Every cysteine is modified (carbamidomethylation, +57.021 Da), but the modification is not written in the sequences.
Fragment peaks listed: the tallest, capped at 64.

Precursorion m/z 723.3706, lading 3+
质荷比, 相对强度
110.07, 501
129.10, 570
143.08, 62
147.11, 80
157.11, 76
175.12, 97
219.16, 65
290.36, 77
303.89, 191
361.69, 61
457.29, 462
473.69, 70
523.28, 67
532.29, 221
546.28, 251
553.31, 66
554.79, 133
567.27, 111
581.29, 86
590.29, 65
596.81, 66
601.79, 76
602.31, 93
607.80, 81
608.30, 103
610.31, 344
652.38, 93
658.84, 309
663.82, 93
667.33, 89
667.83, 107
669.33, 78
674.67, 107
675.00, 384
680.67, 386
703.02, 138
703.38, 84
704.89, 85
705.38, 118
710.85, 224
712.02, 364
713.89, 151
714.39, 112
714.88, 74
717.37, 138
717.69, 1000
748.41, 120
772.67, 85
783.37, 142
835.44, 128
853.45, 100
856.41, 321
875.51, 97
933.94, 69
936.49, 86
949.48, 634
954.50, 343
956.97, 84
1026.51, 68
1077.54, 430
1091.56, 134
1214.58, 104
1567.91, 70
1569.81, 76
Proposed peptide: RVPAEVSNTHQNSYQPGRK - 99%
Formula: C91H146N32O30
Calculated monoisotopic mass: 2167.0883 Da
Intensity explained: 61%
Bond coverage: 11 of 18
Source protein: Cardiac-enriched FHL2-interacting protein (CEFIP, Q711Q0)
Protein positions: 197-215
Protein's organism: Homo sapiens
Observed mass: 2167.090 Da
Residues the ladder does not order: R1-V2, P3-E5, S7-N8, Y14-Q15, P16-R18
Peak assignments:
| m/z | ion |
|---|---|
| 110.07 | immonium H |
| 129.10 | y(1)-H2O |
| 147.11 | y(1) |
| 361.69 | b(7)-NH3 2+ |
| 457.29 | y(4) |
| 546.28 | b(10) 2+ |
| 553.31 | b(5) |
| 601.79 | b(11)-NH3 2+ |
| 607.80 | y(10) 2+ |
| 608.30 | y(10) 2+ isotope |
| 610.31 | b(11) 2+ |
| 652.38 | b(6) |
| 667.33 | b(12) 2+ |
| 667.83 | b(12) 2+ isotope |
| 710.85 | b(13) 2+ |
| 717.37 | p-H2O 3+ |
| 717.69 | p-NH3 3+ |
| 748.41 | y(6) |
| 783.37 | b(14)-H2O 2+ |
| 835.44 | y(7) |
| 853.45 | b(8) |
| 856.41 | b(15) 2+ |
| 936.49 | b(9)-H2O |
| 949.48 | y(8) |
| 954.50 | b(9) |
| 956.97 | y(17) 2+ |
| 1077.54 | y(9) |
| 1091.56 | b(10) |
| 1214.58 | y(10) |

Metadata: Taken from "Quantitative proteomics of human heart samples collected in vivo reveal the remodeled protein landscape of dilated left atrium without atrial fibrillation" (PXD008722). Sample species: Homo sapiens. The sample: material: right atrium biopsy; clinical group: mitral valve regurgitation; fraction: 7. Cleaved with trypsin. MS/MS on Q Exactive, fragmentation by HCD.